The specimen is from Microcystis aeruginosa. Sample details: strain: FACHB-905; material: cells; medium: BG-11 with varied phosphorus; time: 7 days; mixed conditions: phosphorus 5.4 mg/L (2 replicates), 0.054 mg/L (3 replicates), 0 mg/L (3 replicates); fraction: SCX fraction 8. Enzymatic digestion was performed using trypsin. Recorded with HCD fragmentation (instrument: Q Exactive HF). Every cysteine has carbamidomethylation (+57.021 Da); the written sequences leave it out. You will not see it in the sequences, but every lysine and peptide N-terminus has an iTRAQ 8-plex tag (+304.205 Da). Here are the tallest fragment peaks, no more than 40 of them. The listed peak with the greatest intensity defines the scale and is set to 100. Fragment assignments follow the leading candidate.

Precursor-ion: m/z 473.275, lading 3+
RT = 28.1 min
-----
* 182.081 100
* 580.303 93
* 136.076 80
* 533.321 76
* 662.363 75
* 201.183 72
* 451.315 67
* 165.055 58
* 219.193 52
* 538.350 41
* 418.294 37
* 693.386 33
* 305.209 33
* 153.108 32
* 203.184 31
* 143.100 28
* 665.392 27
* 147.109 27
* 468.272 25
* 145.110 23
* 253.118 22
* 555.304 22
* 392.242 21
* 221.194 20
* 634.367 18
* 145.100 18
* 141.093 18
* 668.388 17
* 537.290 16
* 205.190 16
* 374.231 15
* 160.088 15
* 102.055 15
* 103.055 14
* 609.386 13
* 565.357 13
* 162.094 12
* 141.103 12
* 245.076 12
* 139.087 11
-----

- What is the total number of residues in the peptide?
  7 residues.

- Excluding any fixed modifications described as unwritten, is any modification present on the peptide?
  No, nothing to report.

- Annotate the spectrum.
  451.315	y1 +K
538.350	y2 +S
609.386	y3 +A
418.294	b1 +L
533.321	b2 +D
662.363	b3 +E
634.367	a3
102.055	imm. E
305.209	tag ion

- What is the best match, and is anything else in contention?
  LDEFASK
Confidence in the match: 99%

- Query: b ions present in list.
  b1, b2 and b3.